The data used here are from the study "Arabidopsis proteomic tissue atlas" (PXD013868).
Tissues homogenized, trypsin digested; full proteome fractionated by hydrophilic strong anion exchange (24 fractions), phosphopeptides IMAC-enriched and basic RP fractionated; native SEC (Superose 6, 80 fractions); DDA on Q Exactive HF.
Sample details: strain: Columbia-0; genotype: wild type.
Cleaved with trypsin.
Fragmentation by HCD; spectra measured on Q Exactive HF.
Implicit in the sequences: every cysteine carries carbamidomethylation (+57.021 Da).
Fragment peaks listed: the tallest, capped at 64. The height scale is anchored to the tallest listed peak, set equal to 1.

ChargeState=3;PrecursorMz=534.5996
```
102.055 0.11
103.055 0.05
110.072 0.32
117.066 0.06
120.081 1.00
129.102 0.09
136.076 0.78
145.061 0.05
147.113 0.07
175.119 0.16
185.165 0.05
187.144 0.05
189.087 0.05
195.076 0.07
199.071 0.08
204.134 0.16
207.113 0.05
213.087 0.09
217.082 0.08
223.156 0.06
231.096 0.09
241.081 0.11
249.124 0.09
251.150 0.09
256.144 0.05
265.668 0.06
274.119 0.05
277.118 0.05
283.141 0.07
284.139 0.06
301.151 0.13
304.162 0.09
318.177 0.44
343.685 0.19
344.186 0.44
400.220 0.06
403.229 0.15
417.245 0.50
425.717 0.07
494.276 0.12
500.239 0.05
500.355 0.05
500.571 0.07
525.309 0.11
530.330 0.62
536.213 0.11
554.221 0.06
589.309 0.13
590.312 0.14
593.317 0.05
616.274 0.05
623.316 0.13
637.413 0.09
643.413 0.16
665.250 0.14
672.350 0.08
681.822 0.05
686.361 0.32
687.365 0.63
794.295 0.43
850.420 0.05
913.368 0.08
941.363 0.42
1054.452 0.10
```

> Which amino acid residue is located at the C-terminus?
The residue is lysine (K).

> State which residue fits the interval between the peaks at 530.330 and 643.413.
The distance between the peaks is 113.083, which fits the residue mass of leucine or isoleucine (L/I), 113.084.

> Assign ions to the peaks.
  147.113 y1
  204.134 y2
  318.177 y3
  417.245 y4
  530.330 y5
  265.668 y5(2+)
  643.413 y6
  593.317 y10(2+)
  672.350 y12(2+)
  554.221 b5
  129.102 y1-18
  301.151 y3-17
  400.220 y4-17
  241.081 b2-18
  536.213 b5-18
  665.250 b6-18
  794.295 b7-18
  941.363 b8-18
  1054.452 b9-18
  102.055 a1
  231.096 a2
  189.087 internal-ES-28
  199.071 internal-ES-18
  217.082 internal-ES
  249.124 internal-EF-28
  277.118 internal-EF
  110.072 Imm-H
  120.081 Imm-F

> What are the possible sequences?
EESAHEEFLLVNGK
Match confidence: 99%

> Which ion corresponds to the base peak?
The annotation at m/z 120.081 is Imm-F, which stands for the immonium ion of phenylalanine.